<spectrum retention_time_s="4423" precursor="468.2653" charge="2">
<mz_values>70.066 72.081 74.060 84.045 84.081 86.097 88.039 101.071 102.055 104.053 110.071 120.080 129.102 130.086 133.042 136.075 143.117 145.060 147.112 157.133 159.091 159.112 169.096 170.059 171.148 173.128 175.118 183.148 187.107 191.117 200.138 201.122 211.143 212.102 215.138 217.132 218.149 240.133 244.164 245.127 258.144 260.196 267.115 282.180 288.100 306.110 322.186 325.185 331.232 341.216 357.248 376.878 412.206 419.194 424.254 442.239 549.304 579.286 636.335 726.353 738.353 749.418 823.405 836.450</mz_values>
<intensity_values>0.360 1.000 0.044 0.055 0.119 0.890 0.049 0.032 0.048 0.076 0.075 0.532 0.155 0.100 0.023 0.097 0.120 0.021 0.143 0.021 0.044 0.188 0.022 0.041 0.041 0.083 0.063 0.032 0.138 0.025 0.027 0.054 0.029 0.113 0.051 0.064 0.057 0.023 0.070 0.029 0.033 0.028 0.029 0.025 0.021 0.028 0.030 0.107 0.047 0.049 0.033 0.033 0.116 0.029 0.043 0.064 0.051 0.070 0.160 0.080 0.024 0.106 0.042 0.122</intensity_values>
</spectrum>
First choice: VSLSSMLAK
How sure: 99%
PTMs: none
Monoisotopic mass: 934.5158 Da
Cleavages seen: 7 of 8
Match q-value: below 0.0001
Species: Sparus aurata
Measured neutral mass: 934.516 Da
Order not shown by the fragments: S5-M6
Assigned peaks:
72.081	immonium V
86.097	immonium L/I
159.112	a2
636.335	y6
129.102	y1-18
147.112	y1
187.107	b2
836.450	y8
84.081	immonium K-17
749.418	y7
130.086	y1-17
104.053	immonium M
218.149	y2
201.122	y2-17
549.304	y5
331.232	y3
419.194	int. LSSM
306.110	int. SSM
200.138	y2-18
282.180	b3-18
169.096	b2-18
288.100	int. SSM-18

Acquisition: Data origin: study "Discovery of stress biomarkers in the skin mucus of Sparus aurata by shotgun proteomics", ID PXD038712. Source species: Sparus aurata. For digestion, trypsin was used. The mass spectrometer used for acquisition was Q Exactive.